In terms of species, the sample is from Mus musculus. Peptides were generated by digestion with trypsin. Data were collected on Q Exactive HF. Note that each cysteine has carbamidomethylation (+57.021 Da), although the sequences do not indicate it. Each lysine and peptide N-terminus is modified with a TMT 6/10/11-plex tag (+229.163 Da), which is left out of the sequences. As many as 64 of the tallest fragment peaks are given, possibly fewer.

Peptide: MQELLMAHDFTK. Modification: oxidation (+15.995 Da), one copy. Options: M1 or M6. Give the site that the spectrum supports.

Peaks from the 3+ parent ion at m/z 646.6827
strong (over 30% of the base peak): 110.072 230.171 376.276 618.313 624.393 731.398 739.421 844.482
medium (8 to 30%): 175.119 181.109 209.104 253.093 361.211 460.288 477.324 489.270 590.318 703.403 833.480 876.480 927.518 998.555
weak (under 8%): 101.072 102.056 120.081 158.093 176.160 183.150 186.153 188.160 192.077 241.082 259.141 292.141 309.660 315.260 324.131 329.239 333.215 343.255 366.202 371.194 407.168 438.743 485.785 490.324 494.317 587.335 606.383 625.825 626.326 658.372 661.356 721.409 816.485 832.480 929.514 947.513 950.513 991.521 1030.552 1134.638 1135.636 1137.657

Take b3 at 618.313, b4 at 731.398 and b5 at 844.482: this evidence fits M6 and not M1. M6 bears the modification, and the peptide is MQELLM(+15.99)AHDFTK.

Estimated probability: 0.99
Peak annotations:
imm(Q) 101.07
imm(E) 102.06
imm(H) 110.07
imm(F) 120.08
AH-CO internal 181.11
AH internal 209.10
whole tag 230.17
HD internal 253.09
AHD internal 324.13
a1 333.22
b1 361.21
QEL internal 371.19
y1 376.28
y5 2+ 438.74
y2 477.32
b2 489.27
a3 590.32
y3-H2O 606.38
b3 618.31
y3 624.39
a4 703.40
y4-H2O 721.41
b4 731.40
y4 739.42
a5 816.49
b5 844.48
y5 876.48
b6-CH4SO 927.52
y6-H2O 929.51
y6 947.51
b6 991.52
b7-CH4SO 998.56
y7-CH4SO 1030.55